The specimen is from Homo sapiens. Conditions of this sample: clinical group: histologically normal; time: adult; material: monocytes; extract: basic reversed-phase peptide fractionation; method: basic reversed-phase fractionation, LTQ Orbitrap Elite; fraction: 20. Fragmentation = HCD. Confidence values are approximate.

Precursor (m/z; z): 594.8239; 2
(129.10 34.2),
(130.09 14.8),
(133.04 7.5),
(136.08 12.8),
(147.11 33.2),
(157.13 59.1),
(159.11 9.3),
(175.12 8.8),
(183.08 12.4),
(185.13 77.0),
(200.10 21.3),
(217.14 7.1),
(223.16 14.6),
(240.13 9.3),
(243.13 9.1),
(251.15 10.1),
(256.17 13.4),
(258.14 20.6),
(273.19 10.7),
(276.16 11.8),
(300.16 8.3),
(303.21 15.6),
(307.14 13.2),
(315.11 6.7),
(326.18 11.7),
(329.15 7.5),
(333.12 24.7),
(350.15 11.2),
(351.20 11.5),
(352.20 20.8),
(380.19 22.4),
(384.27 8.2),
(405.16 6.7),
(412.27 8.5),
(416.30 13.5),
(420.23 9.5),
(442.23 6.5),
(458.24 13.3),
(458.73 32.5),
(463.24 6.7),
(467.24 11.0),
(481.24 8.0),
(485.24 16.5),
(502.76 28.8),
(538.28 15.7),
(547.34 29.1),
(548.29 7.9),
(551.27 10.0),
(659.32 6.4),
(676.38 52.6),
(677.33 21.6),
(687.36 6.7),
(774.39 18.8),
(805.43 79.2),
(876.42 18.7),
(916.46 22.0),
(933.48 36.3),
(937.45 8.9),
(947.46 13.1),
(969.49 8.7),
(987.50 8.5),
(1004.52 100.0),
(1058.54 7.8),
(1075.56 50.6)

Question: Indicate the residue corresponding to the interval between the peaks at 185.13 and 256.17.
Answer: The separation is 71.04, consistent with alanine (A) at residue mass 71.04.

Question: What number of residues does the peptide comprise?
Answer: It contains 10 residues.

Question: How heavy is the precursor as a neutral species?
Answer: 1187.633 Da, i.e. (m/z − 1.00728) × 2.

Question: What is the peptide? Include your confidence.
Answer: IAAQEEMLRK
Estimated confidence: 0.99

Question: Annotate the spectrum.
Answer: 129.10 -> y1-H2O | 130.09 -> y1-NH3 | 147.11 -> y1 | 157.13 -> a2 | 185.13 -> b2 | 200.10 -> AQ internal | 256.17 -> b3 | 303.21 -> y2 | 329.15 -> AQE internal | 416.30 -> y3 | 458.24 -> y7-H2O²⁺ | 458.73 -> y7-NH3²⁺ | 467.24 -> y7²⁺ | 502.76 -> y8²⁺ | 538.28 -> y9²⁺ | 547.34 -> y4 | 676.38 -> y5 | 805.43 -> y6 | 916.46 -> y7-NH3 | 933.48 -> y7 | 987.50 -> y8-NH3 | 1004.52 -> y8 | 1075.56 -> y9

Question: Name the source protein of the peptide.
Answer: Talin-1 (TLN1, Q9Y490), residues 2502 to 2511.

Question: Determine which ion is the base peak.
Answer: The peak at m/z 1004.52 is assigned to y8, which represents the last 8 residues (AQEEMLRK), charge 1+.